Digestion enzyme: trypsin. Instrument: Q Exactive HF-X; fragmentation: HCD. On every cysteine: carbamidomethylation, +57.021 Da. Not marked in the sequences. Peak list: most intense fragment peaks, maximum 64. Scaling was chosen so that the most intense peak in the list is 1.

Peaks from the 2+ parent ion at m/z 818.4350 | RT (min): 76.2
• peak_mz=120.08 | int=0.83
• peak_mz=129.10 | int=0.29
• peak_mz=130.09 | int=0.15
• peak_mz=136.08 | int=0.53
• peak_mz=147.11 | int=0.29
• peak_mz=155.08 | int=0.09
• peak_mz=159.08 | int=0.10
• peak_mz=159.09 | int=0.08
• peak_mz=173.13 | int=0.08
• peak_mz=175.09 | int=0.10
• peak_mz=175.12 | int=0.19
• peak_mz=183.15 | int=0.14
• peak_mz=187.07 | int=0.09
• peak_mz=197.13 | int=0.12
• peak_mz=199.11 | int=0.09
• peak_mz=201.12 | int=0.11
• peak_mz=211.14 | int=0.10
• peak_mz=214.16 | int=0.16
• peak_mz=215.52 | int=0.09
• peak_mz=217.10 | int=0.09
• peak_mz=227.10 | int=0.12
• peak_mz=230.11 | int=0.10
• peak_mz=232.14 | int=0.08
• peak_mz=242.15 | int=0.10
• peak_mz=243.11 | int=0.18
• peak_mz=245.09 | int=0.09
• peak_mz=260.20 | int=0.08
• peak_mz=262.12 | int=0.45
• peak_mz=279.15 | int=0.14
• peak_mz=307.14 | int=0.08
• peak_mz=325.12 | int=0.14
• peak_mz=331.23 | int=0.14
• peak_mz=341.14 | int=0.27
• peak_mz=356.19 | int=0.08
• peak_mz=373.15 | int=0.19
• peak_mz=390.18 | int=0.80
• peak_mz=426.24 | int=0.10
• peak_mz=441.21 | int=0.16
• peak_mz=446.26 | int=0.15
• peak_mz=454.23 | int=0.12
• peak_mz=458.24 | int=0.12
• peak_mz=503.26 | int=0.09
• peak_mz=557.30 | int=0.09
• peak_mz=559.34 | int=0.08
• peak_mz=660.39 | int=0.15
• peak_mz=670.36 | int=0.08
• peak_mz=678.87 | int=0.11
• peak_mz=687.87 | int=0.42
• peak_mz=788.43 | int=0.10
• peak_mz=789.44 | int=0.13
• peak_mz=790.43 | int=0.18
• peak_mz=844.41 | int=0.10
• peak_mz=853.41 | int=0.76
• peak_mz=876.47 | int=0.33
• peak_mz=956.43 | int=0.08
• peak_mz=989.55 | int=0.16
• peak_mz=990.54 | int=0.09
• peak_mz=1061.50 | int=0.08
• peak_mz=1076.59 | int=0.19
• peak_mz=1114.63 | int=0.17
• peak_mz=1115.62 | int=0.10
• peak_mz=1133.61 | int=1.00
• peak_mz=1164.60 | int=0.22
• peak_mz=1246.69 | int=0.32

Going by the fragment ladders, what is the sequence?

The precursor is at m/z 818.4350, its charge is 2+, and its neutral mass is 1634.855 Da.

Here is the y series, read from the C-terminus and starting from water plus a proton (19.018):
y1 147.11: +128.09 = K
y2 260.20: +113.09 = L/I
y3 331.23: +71.03 = A
y4 446.26: +115.03 = D
y5 559.34: +113.08 = L/I
y6 660.39: +101.05 = T
y7 789.44: +129.05 = E
y8 876.47: +87.03 = S
y9 989.55: +113.08 = L/I
y10 1076.59: +87.04 = S
y11 1133.61: +57.02 = G
y12 1246.69: +113.08 = L/I
Going from the last y ion to the whole peptide (MH+): 389.17 = an unresolved gap

b series, read from the N-terminus, beginning at a proton (1.007):
b2 262.12: +261.11 = a gap that fits F + N (order open)
b3 390.18: +128.06 = Q
b4 503.26: +113.08 = L/I

That gives [261.11 Da]QLGSLSETLDALK; these steps do not settle the rest. Each L may be isoleucine.

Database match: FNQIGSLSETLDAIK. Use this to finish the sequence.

FN weighs 261.111, for the gap of 261.11.
Peptide mass: 1634.852 Da (calculated).

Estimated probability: 99%
What each peak is: 147.11 y1, 260.20 y2, 331.23 y3, 446.26 y4, 559.34 y5, 660.39 y6, 789.44 y7, 876.47 y8, 989.55 y9, 1076.59 y10, 1133.61 y11, 1246.69 y12, 687.87 y13 2+, 262.12 b2, 390.18 b3, 503.26 b4, 129.10 y1-H2O, 130.09 y1-NH3, 678.87 y13-H2O 2+, 245.09 b2-NH3, 373.15 b3-NH3, 159.08 internal-DA-CO, 173.13 internal-SL-CO, 187.07 internal-DA, 201.12 internal-SL, 214.16 internal-QI-CO, 242.15 internal-QI, 243.11 internal-NQ, 356.19 internal-NQI, 120.08 imm. F